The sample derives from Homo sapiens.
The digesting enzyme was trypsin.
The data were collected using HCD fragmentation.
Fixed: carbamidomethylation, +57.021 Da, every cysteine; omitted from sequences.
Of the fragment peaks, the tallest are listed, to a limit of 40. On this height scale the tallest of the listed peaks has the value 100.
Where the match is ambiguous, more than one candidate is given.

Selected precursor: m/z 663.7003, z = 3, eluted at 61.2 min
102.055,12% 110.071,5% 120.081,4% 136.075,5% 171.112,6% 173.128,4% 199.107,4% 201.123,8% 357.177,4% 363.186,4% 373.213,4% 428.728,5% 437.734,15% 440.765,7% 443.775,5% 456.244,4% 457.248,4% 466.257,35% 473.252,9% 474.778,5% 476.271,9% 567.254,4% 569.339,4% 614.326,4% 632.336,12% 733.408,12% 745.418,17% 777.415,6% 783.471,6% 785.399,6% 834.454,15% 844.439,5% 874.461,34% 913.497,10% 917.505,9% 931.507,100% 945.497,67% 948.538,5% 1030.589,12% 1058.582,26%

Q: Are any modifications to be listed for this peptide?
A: No modification to report.

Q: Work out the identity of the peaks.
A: y3 (363.186), y4 (476.271), y7 (733.408), y8 (834.454), y9 (931.507), y9++ (466.257), b6 (632.336), b7 (745.418), b7++ (373.213), b8 (874.461), b8++ (437.734), b9 (945.497), b9++ (473.252), b10 (1058.582), y9-H2O (913.497), y9-H2O++ (457.248), b6-H2O (614.326), b8-H2O++ (428.728), a9 (917.505), a10 (1030.589), PT-CO internal (171.112), VT-CO internal (173.128), PT internal (199.107), VT internal (201.123), PTGT internal (357.177), PTGTV internal (456.244), E immonium (102.055)

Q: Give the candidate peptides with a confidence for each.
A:
  SRVTTSLEALPTGTVLTDK - 99%

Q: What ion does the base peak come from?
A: The identity of the m/z 931.507 peak is y9: the last 9 residues (PTGTVLTDK), charge 1+.